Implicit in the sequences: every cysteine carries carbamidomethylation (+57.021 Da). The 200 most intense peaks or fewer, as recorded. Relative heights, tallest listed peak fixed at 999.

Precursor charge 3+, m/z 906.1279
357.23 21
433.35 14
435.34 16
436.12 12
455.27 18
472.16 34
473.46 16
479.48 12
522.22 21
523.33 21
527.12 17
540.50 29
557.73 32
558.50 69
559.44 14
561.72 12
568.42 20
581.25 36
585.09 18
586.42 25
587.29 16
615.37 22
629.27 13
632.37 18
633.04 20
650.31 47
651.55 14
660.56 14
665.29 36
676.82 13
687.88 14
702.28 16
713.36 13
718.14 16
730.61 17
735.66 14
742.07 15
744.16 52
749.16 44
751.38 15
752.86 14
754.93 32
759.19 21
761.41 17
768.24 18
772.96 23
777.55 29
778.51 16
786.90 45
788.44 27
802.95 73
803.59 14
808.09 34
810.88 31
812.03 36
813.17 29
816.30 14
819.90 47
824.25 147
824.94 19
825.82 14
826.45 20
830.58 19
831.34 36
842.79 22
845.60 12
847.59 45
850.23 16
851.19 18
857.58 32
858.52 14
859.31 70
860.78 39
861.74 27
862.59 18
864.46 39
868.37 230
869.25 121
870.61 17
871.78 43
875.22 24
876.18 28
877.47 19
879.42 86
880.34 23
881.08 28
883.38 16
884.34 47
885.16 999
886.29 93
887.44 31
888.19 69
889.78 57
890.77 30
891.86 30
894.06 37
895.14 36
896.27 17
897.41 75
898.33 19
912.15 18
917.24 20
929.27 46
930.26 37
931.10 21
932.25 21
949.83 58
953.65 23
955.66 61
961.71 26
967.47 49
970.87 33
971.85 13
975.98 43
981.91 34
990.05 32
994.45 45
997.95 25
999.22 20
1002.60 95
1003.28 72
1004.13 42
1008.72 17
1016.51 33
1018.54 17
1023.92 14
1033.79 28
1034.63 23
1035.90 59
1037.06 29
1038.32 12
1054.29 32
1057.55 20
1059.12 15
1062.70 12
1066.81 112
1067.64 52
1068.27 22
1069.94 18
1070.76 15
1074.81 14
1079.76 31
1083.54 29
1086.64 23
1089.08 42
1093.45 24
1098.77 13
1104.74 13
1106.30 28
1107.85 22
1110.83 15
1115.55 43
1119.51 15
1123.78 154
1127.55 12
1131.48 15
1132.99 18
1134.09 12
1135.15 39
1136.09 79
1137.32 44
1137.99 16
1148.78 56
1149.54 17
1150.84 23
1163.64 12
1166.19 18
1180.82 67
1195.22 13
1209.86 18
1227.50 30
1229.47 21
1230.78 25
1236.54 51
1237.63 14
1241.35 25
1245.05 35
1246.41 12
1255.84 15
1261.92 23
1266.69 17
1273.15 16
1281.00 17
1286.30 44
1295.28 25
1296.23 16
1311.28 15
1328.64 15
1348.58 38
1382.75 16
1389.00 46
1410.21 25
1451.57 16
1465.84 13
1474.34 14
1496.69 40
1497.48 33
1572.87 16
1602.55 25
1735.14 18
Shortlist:
1) DIQDLKFGVEQDVDM[Oxidation]VFASFIRK, high
Molecular formula: C122H190N30O38S
Precursor mass error: +1.5 ppm
Cleavages seen: 6 of 22
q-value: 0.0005
Source protein: Pyruvate kinase PKM (Pkm, P52480)
Organism: Mus musculus
Stretches of unproven order: D1-D4, F7-V9, E10-V16, F17-A18, S19-K23
Ion assignments: b4 (472.16) | y5 (650.31) | y21-H2O+++ (824.25) | y7 (868.37) | y7 13C (869.25) | y17++ (1002.60) | b9 (1016.51) | y18++ (1066.81)

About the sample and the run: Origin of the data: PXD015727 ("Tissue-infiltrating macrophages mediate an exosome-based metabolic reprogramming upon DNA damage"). Biological source: Mus musculus. Experimental condition: run type: fraction series; material: bone marrow-derived macrophage conditioned medium; medium: serum-free medium; time: 24 hours culture; extract: SDS-PAGE gel slices, in-gel trypsin digest. Digestion of the proteins employed trypsin. Measured on LTQ Orbitrap. Low-resolution MS/MS; allow 0.5 m/z on fragment masses.